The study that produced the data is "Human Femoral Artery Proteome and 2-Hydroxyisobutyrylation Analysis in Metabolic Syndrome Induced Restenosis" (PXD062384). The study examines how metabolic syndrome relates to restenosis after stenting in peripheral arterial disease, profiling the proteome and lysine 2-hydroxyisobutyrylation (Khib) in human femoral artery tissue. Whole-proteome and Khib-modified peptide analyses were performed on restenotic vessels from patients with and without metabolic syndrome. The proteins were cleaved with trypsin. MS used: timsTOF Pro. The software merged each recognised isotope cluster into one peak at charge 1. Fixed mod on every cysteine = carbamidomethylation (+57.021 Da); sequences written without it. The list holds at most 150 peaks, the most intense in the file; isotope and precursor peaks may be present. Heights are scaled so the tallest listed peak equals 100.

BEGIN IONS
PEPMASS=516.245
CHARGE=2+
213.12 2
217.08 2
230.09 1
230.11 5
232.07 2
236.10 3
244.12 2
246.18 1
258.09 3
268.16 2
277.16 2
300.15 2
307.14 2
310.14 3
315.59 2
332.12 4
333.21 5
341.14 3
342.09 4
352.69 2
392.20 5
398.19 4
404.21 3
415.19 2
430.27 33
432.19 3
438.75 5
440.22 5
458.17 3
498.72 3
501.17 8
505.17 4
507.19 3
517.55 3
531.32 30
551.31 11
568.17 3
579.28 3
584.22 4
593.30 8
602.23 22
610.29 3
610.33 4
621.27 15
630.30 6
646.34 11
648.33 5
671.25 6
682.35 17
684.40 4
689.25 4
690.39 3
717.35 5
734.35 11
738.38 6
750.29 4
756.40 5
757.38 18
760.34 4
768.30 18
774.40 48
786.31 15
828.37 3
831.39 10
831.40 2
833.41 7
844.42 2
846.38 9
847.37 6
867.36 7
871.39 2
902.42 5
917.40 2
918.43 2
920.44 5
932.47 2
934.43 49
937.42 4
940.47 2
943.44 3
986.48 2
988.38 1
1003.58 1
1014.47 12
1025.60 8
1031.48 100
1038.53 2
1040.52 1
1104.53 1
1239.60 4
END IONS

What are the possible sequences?
PCQDTPSVK
Confidence: 99%

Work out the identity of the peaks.
  217.08 int DT
  230.09 a2
  258.09 b2
  333.21 y3
  430.27 y4
  501.17 b4
  505.17 int CQDT
  531.32 y5
  584.22 b5-H2O
  602.23 b5
  646.34 y6
  757.38 y7-NH3
  768.30 b7-H2O
  774.40 y7
  786.31 b7
  867.36 b8-H2O
  917.40 y8-NH3
  934.43 y8
  1031.48 parent

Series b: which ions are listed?
b2, b4, b5 and b7.

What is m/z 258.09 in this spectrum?
m/z 258.09: b2, the first 2 residues (PC), charge 1+.

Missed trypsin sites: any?
Zero.